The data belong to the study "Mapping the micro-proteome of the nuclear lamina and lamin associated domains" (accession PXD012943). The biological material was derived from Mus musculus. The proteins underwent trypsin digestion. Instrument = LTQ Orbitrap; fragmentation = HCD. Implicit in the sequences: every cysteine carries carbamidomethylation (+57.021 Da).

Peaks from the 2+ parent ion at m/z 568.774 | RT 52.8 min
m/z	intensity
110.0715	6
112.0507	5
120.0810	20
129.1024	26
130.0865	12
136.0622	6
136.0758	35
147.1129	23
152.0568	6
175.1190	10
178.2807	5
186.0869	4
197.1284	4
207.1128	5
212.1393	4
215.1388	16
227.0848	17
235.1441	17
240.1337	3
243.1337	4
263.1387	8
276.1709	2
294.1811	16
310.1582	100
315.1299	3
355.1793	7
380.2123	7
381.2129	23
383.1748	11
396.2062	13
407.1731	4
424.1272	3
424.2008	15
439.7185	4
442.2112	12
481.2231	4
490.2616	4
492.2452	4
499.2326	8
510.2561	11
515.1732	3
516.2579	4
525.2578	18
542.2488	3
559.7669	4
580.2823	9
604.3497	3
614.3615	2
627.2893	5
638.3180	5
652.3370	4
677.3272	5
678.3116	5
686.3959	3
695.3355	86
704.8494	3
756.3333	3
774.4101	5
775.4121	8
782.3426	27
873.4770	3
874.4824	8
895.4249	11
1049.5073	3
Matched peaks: y1+ +K 147.1129, y2+ +F 294.1811, y3+ +S 381.2129, y4+ +E 510.2561, y5+ +Q 638.3180, y6+ +G 695.3355, y7+ +K[Biotin] 1049.5073, y7++ 525.2578, b2+ +SK[Biotin] 442.2112, b3+ +G 499.2326, b4+ +Q 627.2893, b5+ +E 756.3333, y1-H2O+ 129.1024, y1-NH3+ 130.0865, y2-H2O+ 276.1709, y4-H2O+ 492.2452, y6-H2O+ 677.3272, y6-NH3+ 678.3116, b2-H2O+ 424.2008, b3-H2O+ 481.2231, p-H2O++ 559.7669, internal GQE 315.1299, imm F 120.0810
Matches:
- SK[Biotin]GQESFK [0.90]
Modified residues: biotinylation on K2; Matched intensity: 44%; From protein: Nucleophosmin (Npm1, Q61937); Location: 220-227; Organism: Mus musculus; Neutral mass: 1135.533 Da; Residues the ladder does not order: none